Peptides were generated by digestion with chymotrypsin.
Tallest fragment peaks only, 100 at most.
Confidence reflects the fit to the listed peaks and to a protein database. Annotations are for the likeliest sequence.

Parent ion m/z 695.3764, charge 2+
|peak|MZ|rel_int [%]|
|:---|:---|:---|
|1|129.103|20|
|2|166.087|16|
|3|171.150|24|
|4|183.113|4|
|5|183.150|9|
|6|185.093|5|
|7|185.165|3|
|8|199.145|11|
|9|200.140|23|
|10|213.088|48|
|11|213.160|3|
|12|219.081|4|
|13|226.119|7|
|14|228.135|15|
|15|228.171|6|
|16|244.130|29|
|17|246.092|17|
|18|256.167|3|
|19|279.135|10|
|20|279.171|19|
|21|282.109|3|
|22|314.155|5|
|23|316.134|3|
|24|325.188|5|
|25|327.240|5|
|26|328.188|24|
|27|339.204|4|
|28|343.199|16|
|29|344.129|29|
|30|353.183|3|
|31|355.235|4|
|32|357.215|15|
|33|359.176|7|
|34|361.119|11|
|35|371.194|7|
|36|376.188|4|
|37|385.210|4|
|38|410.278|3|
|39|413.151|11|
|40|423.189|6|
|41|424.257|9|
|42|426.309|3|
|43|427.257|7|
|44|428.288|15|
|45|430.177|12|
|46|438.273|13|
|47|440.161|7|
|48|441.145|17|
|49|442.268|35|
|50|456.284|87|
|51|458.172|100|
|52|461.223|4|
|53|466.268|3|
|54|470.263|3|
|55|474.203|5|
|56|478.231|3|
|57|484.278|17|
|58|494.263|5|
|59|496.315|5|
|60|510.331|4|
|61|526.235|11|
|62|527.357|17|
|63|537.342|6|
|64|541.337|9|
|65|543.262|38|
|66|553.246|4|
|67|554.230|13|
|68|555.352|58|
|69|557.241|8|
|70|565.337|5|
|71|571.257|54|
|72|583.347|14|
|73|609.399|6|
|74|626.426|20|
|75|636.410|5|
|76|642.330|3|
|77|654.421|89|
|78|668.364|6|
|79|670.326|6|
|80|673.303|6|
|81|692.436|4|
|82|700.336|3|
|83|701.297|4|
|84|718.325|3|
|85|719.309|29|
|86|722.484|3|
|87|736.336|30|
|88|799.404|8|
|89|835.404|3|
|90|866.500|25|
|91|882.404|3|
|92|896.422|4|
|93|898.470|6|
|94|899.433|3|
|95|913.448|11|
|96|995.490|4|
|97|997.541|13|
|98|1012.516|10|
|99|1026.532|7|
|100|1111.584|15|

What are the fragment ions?
166.087 is y1 +F | 279.171 is y2 +L | 736.336 is y6 | 835.404 is y7 +V | 199.145 is b2 +VV | 327.240 is b3 +K | 442.268 is b4 +D | 555.352 is b5 +L | 654.421 is b6 +V | 866.500 is b8 +PD | 997.541 is b9 +M | 1111.584 is b10 +N | 376.188 is y3-NH3 | 718.325 is y6-H2O | 719.309 is y6-NH3 | 424.257 is b4-H2O | 537.342 is b5-H2O | 636.410 is b6-H2O | 171.150 is a2 | 527.357 is a5 | 626.426 is a6 | 328.188 is int DLV | 343.199 is int VKD | 344.129 is int PDM | 357.215 is int KDL | 359.176 is int MNL | 361.119 is int DMN | 456.284 is int VKDL | 458.172 is int PDMN | 474.203 is int DMNL | 571.257 is int PDMNL

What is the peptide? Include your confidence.
VVKDLVPDMNLF
Certainty: 99%

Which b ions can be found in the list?
b2, b3, b4, b5, b6, b8, b9 and b10.

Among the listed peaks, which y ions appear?
y1, y2, y6 and y7.

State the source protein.
Succinate dehydrogenase [ubiquinone] iron-sulfur subunit, mitochondrial (sdhb-1, Q09545), residues 149 to 160 (other genes whose proteins hold it: 1).

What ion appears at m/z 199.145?
The ion b2 accounts for m/z 199.145: the first 2 residues (VV), charge 1+.